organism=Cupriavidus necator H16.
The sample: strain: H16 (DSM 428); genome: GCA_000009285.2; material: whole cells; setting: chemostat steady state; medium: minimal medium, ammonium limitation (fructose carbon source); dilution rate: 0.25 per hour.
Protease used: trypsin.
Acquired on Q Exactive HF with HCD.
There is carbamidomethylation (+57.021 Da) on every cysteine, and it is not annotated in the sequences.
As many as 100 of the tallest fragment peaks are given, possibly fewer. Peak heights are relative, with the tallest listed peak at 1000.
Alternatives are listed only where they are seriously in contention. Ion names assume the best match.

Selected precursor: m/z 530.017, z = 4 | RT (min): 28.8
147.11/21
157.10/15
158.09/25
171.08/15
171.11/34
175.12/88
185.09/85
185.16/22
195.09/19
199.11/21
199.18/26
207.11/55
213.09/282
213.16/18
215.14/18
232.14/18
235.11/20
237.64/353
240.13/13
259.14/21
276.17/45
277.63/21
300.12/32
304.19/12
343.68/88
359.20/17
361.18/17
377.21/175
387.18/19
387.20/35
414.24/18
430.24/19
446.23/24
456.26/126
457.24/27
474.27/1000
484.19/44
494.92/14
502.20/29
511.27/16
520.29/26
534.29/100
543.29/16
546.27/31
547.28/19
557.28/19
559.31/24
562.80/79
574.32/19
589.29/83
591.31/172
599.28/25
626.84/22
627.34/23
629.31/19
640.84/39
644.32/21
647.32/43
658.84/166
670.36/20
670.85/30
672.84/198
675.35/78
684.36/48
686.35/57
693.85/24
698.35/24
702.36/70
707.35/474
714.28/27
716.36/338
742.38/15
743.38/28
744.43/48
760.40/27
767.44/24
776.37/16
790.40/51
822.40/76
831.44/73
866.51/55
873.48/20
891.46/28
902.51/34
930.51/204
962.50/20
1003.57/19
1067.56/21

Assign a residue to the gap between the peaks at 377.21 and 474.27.
Delta = 97.06; match: proline (P) (residue mass 97.05).

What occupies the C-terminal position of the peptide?
Residue: arginine (R).

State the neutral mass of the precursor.
2116.039 Da, the result of (m/z minus 1.00728) times 4.

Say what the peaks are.
y1 175.12
y2 276.17
y3 377.21
y4 474.27
y4++ 237.64
y5 589.29
y6 686.35
y6++ 343.68
b4 546.27
b5 647.32
b6 760.40
b7 831.44
b8 930.51
b9 1067.56
b9++ 534.29
b10++ 562.80
b11++ 591.31
b12++ 672.84
b13++ 716.36
b15++ 822.40
y1-NH3 158.09
y2-NH3 259.14
y3-H2O 359.20
y4-H2O 456.26
y4-NH3 457.24
b5-H2O 629.31
b7-CH4SO 767.44
b8-CH4SO 866.51
b9-CH4SO 1003.57
b13-H2O++ 707.35
a8 902.51
internal SP-CO 157.10
internal AV 171.11
internal SP 185.09
internal HG 195.09
internal PT 199.11
internal PD 213.09
internal TL 215.14
internal SPD 300.12

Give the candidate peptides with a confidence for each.
  M[+15.9949]RLETLAVHGGYSPDPTTR (prob. 0.99)